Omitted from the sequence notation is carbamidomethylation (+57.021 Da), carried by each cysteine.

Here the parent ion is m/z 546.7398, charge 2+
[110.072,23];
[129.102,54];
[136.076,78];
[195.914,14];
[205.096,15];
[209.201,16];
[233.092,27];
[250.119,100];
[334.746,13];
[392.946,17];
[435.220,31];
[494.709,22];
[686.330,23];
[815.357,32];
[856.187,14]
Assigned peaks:
435.22: y5+
686.33: y7+ +NH
815.36: y8+ +E
129.10: y1-H2O+
250.12: a2+
110.07: immonium H
136.08: immonium Y
Sequence: NYENHSSGGK (0.90)
Mods: none
Intensity explained: 71%
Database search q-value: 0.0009
From protein: Cell surface hyaluronidase CEMIP2 (CEMIP2, Q9UHN6)
Residues the ladder does not order: N1-Y2, N4-H5, S6-K10

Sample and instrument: The sample was obtained from Homo sapiens. The sample: run type: fraction series; material: kidney cortex biopsy, pooled; fraction: gel slice 05. The proteins had been digested by trypsin. Measurements were performed with Q Exactive HF as the instrument.